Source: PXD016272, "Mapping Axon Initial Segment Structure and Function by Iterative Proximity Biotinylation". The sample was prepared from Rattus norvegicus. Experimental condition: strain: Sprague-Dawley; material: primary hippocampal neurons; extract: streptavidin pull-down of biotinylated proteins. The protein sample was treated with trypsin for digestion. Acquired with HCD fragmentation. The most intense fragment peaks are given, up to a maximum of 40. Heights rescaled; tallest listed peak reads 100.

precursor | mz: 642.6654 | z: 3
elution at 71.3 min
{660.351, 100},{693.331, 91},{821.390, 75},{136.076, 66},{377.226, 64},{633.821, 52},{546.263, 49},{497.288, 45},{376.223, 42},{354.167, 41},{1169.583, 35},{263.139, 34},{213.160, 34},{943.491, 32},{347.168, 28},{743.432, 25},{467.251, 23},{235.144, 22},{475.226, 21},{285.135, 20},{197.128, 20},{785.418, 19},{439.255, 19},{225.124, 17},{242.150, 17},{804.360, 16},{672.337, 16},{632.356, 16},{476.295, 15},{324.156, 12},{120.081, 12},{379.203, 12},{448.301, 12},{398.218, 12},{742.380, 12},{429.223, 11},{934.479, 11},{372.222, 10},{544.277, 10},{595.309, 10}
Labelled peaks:
| m/z | ion |
|---|---|
| 544.277 | y(4) |
| 672.337 | y(5) +Q |
| 785.418 | y(6) +I |
| 943.491 | y(8) +SA |
| 1169.583 | y(10) +PE |
| 633.821 | y(11)++ +P |
| 285.135 | b(2) +HF |
| 398.218 | b(3) +I |
| 497.288 | b(4) +V |
| 660.351 | b(5) +Y |
| 379.203 | b(6)++ +P |
| 632.356 | a(5) |
| 324.156 | int(PPE) |
| 376.223 | int(IVY) |
| 595.309 | int(PPESAI) |
| 120.081 | imm(F) |
| 136.076 | imm(Y) |
Top hit: HFIVYPPESAIQFSYK [99%]
Modifications: none; Formula: C94H132N20O24; Backbone bonds with an ion: 9 of 15; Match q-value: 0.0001; Measured neutral mass: 1924.974 Da; Residues whose order the peaks leave open: H1-F2, P7-E8, S9-A10, F13-K16